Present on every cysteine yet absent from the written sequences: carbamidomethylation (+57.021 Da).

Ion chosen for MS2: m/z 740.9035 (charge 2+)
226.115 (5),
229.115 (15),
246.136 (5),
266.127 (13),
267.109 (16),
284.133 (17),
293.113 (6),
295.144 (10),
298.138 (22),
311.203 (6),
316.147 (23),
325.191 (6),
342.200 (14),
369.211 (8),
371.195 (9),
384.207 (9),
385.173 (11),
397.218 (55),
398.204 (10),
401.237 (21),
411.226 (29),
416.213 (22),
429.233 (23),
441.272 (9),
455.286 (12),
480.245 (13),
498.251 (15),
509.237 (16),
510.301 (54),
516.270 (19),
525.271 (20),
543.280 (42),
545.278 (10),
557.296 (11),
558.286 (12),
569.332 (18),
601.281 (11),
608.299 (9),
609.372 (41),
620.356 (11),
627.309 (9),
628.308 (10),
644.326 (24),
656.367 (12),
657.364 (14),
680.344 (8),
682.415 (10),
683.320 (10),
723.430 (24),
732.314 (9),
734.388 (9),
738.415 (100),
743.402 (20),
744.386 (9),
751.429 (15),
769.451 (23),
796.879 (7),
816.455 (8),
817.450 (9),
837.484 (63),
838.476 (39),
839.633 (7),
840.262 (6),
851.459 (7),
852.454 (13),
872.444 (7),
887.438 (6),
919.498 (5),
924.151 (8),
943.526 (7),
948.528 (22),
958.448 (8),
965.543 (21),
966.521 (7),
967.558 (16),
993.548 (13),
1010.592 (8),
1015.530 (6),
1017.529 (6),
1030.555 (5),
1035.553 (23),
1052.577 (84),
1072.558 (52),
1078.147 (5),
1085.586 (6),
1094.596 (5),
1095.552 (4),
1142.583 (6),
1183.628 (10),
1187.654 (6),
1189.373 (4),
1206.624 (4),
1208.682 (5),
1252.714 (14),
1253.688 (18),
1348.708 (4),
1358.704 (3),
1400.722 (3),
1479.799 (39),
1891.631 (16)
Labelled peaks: y2 at 284.133, y3 at 397.218, y4 at 510.301, y5 at 609.372, y6 at 738.415, y7 at 837.484, y8 at 965.543, y9 at 1052.577, y11 at 1252.714, b2 at 229.115, b3 at 316.147, b4 at 429.233, b5 at 516.270, b6 at 644.326, b7 at 743.402, b8 at 872.444, y2-H2O at 266.127, y2-NH3 at 267.109, y8-NH3 at 948.528, y9-NH3 at 1035.553, b3-H2O at 298.138, b4-H2O at 411.226, b5-H2O at 498.251, b6-NH3 at 627.309, a4 at 401.237, int. EVI at 342.200, int. SLSQ at 416.213, int. VEVI at 441.272, int. EVIL at 455.286
Ranked matches:
* VESLSQVEVILQH, high
Mods: none; Molecular formula: C65H109N17O22; Precursor error: -0.6 ppm; Explained intensity: 50%; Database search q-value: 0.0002; Protein match: Laminin subunit beta-1 (LAMB1, P07942); Measured neutral mass: 1479.792 Da; Order taken from the database: V1-E2, Q12-H13

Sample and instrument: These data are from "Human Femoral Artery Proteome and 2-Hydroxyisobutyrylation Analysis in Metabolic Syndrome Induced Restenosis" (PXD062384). The sample derives from Homo sapiens. Peptides were generated by digestion with trypsin. The instrument used was timsTOF Pro. These are deconvoluted peaks, so an ion of higher charge, the precursor included, can appear at its 1+ m/z.